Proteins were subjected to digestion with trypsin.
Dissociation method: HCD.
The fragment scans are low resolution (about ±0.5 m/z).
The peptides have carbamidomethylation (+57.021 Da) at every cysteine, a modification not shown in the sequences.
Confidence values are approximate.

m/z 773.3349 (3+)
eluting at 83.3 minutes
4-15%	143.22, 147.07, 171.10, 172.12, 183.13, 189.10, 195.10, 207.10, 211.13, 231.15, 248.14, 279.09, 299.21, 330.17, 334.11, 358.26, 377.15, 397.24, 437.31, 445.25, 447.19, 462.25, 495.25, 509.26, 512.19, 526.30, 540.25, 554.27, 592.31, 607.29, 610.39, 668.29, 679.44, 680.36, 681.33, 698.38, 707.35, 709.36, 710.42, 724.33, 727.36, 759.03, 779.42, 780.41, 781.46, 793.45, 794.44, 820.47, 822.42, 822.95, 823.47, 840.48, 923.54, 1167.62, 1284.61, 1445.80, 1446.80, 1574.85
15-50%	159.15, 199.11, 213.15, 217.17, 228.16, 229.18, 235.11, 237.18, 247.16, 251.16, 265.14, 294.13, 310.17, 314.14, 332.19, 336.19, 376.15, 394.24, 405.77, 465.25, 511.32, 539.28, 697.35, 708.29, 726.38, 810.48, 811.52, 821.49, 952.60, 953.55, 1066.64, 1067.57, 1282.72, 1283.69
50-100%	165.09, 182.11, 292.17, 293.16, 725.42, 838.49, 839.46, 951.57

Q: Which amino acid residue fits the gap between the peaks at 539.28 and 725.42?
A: The gap equals 186.14 and corresponds to tryptophan (W), which has a residue mass of 186.08.

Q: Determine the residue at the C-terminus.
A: It is tyrosine (Y).

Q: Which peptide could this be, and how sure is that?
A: GNDDHWIIDTDYETYAVQY
Chance of being right: 99%

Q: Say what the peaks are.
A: y1 182.11, y2 310.17, b5 539.28, b6 725.42, b8 951.57, b9 1066.64, b10 1167.62, b11 1282.72, b12 1445.80, b13 1574.85, y2-H2O 292.17, b6-H2O 707.35, b6-NH3 708.29, b7-H2O 820.47, b7-NH3 821.49, a5 511.32, a6 697.35, a7 810.48, a8 923.54, b7 or b14++ 838.49, immonium W 159.15, b5 isotope 540.25, b6 isotope 726.38, b7-NH3 isotope 822.42, b8 isotope 952.60, b9 isotope 1067.57, b11 isotope 1283.69, b12 isotope 1446.80

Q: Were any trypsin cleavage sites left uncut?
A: Zero.

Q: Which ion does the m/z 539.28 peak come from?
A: The identity of the m/z 539.28 peak is b5: the first 5 residues (GNDDH), charge 1+.

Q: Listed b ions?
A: b5, b6, b8, b9, b10, b11, b12 and b13.